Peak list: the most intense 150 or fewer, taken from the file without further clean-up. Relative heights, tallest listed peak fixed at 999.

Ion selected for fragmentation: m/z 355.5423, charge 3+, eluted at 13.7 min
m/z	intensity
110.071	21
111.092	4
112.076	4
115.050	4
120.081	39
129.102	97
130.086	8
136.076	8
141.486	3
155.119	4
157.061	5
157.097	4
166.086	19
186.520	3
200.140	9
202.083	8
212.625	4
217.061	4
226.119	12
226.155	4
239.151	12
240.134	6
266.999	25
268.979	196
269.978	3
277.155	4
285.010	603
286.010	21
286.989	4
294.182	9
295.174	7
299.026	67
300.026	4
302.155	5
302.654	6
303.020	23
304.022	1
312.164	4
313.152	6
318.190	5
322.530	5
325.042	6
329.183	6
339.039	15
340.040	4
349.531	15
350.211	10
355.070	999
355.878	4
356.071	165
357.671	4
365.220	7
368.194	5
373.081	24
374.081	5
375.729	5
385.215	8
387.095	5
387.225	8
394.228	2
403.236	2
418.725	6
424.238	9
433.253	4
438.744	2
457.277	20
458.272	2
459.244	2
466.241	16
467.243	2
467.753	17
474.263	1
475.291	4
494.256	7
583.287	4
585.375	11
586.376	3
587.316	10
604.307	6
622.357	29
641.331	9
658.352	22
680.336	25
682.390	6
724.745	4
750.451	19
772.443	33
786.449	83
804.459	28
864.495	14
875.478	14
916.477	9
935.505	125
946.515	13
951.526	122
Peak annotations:
* 166.086 = y1 +F
* 294.182 = y2 +K
* 365.220 = y3 +A
* 494.256 = y4 +E
* 622.357 = y5 +K
* 750.451 = y6 +K
* 375.729 = y6++
* 864.495 = y7 +N
* 951.526 = y8 +S
* 277.155 = y2-NH3
* 424.238 = y7-NH3++
* 467.753 = y8-NH3++
* 682.390 = b6-H2O
* 120.081 = immonium F
ID: ISNKKEAKF
Reliability: 99%
Modifications: none | Elemental formula: C48H81N13O14 | Precursor error: +2.3 ppm | Share of listed intensity explained: 9% | Backbone bonds with an ion: 8 of 8 | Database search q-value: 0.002 | Order taken from the database: none

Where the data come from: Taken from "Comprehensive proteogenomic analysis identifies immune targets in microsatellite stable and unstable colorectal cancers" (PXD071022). Sample species: Homo sapiens. Sample conditions: material: primary tumor tissue (colon); clinical group: colorectal adenocarcinoma; extract: HLA class I peptides (W6/32 immunoprecipitation). The peptides went into the measurement without being digested by a protease. Instrument = Orbitrap Ascend.